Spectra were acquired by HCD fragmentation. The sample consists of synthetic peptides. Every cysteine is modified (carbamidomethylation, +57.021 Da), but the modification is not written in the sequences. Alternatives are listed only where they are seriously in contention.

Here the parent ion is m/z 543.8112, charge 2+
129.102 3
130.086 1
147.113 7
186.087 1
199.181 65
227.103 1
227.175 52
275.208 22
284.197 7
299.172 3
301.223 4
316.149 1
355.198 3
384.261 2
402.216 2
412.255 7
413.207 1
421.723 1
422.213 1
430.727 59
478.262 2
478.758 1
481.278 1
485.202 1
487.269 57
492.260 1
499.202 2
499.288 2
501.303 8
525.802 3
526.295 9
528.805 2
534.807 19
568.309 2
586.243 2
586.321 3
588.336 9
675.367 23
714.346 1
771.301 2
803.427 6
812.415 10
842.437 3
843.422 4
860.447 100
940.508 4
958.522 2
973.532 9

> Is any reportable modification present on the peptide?
None to report.

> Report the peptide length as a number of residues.
Peptide length = 10 residues.

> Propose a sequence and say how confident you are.
1. ILGQSSPEKK 0.99

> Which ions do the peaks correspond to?
147.113 = y(1), 275.208 = y(2), 501.303 = y(4), 588.336 = y(5), 675.367 = y(6), 803.427 = y(7), 402.216 = y(7)++, 860.447 = y(8), 430.727 = y(8)++, 973.532 = y(9), 487.269 = y(9)++, 227.175 = b(2), 284.197 = b(3), 412.255 = b(4), 499.288 = b(5), 586.321 = b(6), 812.415 = b(8), 940.508 = b(9), 129.102 = y(1)-H2O, 130.086 = y(1)-NH3, 842.437 = y(8)-H2O, 843.422 = y(8)-NH3, 421.723 = y(8)-H2O++, 422.213 = y(8)-NH3++, 478.262 = y(9)-H2O++, 478.758 = y(9)-NH3++, 481.278 = b(5)-H2O, 568.309 = b(6)-H2O, 199.181 = a(2), 384.261 = a(4), 534.807 = precursor-H2O++, 186.087 = internal GQ, 227.103 = internal PE, 299.172 = internal LGQ, 355.198 = internal PEK